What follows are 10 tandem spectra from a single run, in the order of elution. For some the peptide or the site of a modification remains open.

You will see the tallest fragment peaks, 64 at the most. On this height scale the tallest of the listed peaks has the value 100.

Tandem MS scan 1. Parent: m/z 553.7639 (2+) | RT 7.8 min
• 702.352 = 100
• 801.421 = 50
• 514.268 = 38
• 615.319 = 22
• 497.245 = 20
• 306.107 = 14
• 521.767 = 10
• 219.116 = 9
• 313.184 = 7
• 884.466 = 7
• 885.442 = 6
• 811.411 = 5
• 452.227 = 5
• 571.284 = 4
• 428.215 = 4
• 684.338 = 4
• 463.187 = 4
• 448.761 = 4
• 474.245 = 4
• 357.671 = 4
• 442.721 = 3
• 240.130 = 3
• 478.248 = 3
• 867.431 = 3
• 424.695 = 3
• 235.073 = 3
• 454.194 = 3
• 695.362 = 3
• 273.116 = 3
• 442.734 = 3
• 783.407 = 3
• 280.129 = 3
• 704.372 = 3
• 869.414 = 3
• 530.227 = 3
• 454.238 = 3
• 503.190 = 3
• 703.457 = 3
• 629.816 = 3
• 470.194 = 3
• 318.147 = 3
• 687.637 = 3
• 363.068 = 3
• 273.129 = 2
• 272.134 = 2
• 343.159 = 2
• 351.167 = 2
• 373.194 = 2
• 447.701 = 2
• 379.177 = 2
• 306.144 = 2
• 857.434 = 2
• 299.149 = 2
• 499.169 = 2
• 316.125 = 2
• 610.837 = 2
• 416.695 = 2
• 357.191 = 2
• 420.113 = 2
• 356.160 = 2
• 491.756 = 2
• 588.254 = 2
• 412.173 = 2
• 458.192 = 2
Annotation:
ion	m/z
y4+	514.268
y5+	615.319
y6+	702.352
y7+	801.421
b3+	306.107
y2-NH3+	272.134
y4-NH3+	497.245
y6-H2O+	684.338
y7-H2O+	783.407
b5-CH4SO+	428.215
precursor-CH4SO++	521.767
int AM[Oxidation]V	318.147
Match: SAM[Oxidation]VSTPQNR
Probability: 85%
Lower-ranked matches: another sequence or form (15%)

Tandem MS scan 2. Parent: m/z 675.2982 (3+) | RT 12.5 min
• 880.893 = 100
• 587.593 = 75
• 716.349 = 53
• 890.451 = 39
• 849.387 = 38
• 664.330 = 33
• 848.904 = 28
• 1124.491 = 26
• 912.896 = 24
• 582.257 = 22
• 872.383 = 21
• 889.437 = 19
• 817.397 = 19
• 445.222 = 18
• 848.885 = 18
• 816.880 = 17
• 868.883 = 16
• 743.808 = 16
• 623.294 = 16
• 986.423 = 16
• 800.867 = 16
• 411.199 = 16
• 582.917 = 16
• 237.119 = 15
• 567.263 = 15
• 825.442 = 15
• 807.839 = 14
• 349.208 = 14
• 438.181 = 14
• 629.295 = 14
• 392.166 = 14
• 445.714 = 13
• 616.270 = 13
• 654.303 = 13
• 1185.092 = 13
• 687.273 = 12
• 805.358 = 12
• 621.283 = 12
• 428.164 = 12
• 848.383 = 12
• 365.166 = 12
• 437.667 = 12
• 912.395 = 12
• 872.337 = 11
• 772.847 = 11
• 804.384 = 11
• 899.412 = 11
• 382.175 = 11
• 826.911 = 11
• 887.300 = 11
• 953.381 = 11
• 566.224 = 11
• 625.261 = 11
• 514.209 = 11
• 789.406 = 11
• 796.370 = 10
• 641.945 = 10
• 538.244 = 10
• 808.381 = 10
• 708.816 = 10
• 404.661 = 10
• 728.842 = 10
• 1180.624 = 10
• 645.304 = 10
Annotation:
ion	m/z
y6+	716.349
y10+	1124.491
y16++	868.883
y17++	912.395
b9+	899.412
b10+	986.423
b8-NH3++	392.166
y17++ iso1	912.896
Match: AQSSAMHSVSSM[Oxidation]SPDTEVR at M+1
Probability: 55%
Lower-ranked matches: another sequence or form (45%)

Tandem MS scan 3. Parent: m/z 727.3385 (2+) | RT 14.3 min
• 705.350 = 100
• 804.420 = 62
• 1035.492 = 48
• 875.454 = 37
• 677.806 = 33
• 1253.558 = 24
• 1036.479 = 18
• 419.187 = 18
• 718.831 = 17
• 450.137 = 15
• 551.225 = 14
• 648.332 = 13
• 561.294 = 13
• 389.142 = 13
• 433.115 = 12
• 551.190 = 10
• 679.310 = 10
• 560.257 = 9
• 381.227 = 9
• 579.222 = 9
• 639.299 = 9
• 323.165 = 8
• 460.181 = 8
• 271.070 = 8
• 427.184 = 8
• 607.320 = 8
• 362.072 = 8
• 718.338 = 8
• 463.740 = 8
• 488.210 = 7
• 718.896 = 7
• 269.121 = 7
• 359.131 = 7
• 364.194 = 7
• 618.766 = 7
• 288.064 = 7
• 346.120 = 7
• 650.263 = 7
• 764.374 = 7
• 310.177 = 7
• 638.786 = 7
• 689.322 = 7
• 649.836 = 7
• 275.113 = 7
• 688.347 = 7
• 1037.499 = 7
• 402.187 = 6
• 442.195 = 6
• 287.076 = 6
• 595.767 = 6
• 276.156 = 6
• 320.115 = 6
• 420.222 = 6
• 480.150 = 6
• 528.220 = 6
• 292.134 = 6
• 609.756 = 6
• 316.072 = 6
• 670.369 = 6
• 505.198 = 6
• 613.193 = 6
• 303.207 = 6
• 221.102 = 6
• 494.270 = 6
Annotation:
ion	m/z
y4+	561.294
y5+	648.332
y6+	705.350
y7+	804.420
y8+	875.454
y9+	1035.492
y10+	1253.558
y11++	677.806
b3+	419.187
b4+	579.222
b5+	650.263
y10-NH3++	618.766
a4+	551.225
precursor-H2O++	718.338
precursor-NH3++	718.831
int TW[Dioxidation]C[Carbamidomethyl]A	551.190
Match: VTW[Dioxidation]C[Carbamidomethyl]AVGSEEKR
Probability: 90%

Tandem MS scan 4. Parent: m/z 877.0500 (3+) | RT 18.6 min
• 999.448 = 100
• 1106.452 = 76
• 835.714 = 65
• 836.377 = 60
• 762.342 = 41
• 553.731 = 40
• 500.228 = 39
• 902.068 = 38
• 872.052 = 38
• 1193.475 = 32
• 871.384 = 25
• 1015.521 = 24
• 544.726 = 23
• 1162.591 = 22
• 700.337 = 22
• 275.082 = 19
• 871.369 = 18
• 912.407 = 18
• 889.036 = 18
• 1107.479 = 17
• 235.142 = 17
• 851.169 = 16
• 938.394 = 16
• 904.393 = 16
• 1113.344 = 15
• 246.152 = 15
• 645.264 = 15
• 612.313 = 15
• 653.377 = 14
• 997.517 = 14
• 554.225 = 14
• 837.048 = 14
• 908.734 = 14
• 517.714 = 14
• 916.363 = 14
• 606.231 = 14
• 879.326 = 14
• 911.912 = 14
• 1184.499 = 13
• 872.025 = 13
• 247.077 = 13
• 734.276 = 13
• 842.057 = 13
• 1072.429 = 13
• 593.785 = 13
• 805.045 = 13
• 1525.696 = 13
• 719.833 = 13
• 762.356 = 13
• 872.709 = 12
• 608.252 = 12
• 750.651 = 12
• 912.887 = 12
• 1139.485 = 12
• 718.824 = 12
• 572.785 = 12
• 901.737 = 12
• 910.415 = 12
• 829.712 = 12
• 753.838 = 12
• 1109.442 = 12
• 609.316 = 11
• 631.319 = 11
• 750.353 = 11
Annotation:
ion	m/z
y2+	246.152
y5+	631.319
y9+	1106.452
y9++	553.731
y10+	1193.475
y12++	734.276
b10+	1015.521
b11+	1162.591
b13++	718.824
b14++	762.356
y9-H2O++	544.726
y11-H2O++	645.264
b10-H2O+	997.517
b11-H2O++	572.785
b14-NH3++	753.838
a2+	235.142
precursor-NH3+++	871.369
Match: YVVISHTAGSFC[Carbamidomethyl]NSP[Oxidation]DSC[Carbamidomethyl]EQQAR
Probability: 40%
Lower-ranked matches: another sequence or form (60%)

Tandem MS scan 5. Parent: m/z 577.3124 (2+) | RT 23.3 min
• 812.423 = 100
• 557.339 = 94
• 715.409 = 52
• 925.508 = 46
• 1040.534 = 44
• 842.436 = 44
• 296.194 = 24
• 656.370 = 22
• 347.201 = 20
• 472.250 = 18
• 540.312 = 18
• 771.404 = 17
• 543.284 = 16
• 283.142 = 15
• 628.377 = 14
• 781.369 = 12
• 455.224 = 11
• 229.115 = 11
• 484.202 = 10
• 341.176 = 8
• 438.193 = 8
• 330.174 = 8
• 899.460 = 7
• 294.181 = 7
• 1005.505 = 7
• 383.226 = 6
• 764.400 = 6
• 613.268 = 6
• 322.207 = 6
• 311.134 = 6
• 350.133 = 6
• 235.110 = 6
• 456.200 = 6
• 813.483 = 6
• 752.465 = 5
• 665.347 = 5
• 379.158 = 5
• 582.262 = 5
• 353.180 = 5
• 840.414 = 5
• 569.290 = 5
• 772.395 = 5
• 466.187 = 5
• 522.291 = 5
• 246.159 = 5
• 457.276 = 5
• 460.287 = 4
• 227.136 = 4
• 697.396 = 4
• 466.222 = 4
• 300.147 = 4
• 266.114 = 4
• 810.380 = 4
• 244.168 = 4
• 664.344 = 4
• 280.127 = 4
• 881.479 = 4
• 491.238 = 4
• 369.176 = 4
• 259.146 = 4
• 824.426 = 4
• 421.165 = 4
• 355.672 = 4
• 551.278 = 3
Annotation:
ion	m/z
y2+	246.159
y3+	347.201
y4+	460.287
y5+	557.339
y6+	628.377
y7+	715.409
y8+	812.423
y9+	925.508
y10+	1040.534
b2+	229.115
y3-NH3+	330.174
y5-NH3+	540.312
y7-H2O+	697.396
int ID[Dehydrated]SA	369.176
int APIT	383.226
Match: LDID[Dehydrated]SAPITAR
Probability: 90%

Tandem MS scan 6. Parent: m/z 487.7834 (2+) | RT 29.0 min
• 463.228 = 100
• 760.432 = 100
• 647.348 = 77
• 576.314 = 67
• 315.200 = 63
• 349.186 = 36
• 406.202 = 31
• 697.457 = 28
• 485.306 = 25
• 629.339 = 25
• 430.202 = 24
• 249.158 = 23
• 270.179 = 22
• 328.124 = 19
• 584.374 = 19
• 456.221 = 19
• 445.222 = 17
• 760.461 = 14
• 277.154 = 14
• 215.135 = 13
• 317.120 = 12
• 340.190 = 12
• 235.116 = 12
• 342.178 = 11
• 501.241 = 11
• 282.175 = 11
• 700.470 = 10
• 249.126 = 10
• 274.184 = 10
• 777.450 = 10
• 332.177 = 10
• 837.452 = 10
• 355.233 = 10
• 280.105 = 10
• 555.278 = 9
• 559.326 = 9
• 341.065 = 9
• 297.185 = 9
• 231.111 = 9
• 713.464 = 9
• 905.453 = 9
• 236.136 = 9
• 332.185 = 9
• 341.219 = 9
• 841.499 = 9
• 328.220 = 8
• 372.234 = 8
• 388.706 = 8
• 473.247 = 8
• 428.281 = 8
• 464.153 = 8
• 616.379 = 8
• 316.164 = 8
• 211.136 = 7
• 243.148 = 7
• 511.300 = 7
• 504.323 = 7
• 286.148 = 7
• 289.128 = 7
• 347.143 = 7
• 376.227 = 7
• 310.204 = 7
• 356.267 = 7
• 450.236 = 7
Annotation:
ion	m/z
y2+	349.186
y3+	406.202
y4+	463.228
y5+	576.314
y6+	647.348
y7+	760.432
b2+	215.135
b3+	328.220
int LAIG	355.233
Match: TLLAIGGW[Oxidation]K
Probability: 70%
Lower-ranked matches: another sequence or form (30%)

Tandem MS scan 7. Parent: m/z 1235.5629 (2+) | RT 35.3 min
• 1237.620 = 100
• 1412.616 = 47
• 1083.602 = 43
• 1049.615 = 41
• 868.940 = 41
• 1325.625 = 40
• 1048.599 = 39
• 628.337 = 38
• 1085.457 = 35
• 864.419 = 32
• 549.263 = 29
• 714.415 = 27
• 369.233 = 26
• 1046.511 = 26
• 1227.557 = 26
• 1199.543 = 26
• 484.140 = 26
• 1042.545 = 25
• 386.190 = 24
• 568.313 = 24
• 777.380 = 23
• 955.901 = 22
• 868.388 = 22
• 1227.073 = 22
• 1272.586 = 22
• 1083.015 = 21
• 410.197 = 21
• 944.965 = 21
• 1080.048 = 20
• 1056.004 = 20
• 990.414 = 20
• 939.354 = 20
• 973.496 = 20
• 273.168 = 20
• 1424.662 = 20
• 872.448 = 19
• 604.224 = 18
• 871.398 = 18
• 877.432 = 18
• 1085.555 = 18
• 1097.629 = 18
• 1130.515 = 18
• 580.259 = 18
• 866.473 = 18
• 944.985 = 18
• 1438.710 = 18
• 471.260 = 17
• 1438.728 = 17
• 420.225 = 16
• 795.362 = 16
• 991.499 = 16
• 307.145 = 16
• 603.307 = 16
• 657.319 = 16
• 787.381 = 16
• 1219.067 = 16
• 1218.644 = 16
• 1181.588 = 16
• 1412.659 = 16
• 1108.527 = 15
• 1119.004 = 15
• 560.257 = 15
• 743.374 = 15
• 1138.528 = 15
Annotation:
ion	m/z
y2+	307.145
y3+	420.225
y4+	549.263
y6+	777.380
y7+	864.419
y11+	1272.586
y15++	868.940
b9+	1085.457
b12+	1412.616
Match: C[Pyro-carbamidomethyl]EAFGWHTIIVDGHSVEELC[Carbamidomethyl]K
Probability: 35%
Lower-ranked matches: another sequence or form (65%)

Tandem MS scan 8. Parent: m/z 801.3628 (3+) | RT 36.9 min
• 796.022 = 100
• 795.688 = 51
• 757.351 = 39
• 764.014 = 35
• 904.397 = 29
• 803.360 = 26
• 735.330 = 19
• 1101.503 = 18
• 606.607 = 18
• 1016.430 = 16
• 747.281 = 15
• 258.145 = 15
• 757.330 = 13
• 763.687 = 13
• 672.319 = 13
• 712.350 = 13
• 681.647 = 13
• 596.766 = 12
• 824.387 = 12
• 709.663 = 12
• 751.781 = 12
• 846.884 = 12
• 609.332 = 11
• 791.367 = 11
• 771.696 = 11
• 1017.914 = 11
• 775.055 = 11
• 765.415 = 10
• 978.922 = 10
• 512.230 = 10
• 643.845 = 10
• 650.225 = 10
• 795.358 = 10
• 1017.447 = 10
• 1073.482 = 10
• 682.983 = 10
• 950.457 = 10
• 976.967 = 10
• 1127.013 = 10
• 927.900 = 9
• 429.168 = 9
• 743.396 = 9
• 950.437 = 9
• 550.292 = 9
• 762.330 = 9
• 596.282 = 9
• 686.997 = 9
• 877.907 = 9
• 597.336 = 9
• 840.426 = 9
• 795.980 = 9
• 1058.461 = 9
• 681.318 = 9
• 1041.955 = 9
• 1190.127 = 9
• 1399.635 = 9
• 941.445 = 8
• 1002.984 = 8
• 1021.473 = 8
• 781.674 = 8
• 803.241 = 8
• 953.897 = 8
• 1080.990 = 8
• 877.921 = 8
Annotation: nothing assigned
Match: unknown

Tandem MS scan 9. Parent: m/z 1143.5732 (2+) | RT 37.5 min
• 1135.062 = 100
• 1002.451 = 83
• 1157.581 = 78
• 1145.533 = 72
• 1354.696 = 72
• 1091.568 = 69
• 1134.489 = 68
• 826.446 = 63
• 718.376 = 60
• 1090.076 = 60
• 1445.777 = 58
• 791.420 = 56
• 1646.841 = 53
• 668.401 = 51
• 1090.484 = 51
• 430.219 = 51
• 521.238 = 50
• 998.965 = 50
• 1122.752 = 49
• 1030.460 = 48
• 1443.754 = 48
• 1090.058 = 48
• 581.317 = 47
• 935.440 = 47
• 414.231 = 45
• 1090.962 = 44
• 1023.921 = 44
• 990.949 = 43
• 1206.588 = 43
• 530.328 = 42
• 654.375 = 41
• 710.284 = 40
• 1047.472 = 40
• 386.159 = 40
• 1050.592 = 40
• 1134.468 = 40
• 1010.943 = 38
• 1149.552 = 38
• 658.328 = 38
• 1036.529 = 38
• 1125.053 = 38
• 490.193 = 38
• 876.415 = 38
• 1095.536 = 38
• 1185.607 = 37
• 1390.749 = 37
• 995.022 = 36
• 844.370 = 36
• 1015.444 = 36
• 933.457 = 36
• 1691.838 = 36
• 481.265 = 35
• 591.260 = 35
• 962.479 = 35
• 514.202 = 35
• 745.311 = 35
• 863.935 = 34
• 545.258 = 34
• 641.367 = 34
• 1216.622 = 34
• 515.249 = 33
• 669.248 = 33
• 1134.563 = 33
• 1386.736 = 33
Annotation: nothing assigned
Match: no reliable match

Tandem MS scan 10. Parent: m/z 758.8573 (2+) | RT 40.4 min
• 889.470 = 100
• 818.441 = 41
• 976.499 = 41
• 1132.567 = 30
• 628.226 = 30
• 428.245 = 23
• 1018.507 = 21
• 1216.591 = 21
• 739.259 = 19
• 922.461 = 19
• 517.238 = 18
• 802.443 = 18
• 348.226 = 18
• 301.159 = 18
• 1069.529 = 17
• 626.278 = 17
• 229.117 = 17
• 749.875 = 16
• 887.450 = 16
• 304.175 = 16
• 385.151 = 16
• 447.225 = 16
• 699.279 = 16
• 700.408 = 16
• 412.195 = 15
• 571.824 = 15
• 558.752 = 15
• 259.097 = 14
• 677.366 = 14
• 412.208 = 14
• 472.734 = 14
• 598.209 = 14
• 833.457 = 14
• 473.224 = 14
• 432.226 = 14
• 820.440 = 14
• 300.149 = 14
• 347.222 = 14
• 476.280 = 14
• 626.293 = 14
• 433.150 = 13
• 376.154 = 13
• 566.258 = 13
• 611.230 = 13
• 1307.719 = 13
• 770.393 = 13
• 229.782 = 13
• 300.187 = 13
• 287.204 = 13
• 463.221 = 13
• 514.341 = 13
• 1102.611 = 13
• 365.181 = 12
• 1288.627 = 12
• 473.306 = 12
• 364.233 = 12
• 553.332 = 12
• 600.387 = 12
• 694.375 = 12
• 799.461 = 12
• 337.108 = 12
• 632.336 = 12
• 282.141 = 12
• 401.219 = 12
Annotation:
ion	m/z
y3+	347.222
y7+	818.441
y8+	889.470
y9+	1018.507
y10+	1132.567
b3+	385.151
b5+	628.226
b6+	699.279
b7-NH3+	739.259
Match: C[Carbamidomethyl]IQ[Ammonia-loss]NEAGDWLTVK
Probability: 40%
Lower-ranked matches: another sequence or form (60%)

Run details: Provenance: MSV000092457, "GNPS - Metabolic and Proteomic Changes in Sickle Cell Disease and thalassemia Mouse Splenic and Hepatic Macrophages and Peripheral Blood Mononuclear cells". The sample was sourced from Mus musculus. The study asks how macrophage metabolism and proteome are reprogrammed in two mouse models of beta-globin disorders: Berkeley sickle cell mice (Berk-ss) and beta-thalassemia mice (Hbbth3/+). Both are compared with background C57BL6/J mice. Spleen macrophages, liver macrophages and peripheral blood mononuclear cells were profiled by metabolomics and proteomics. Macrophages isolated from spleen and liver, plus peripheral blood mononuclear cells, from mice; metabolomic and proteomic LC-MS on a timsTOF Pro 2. Recorded for this sample: material: spleen macrophages; health: beta-thalassemia; genotype: Hbbth3/+ (heterozygous beta1/beta2 globin deletion). Protein digestion was performed with trypsin. For these measurements the instrument was timsTOF Pro 2.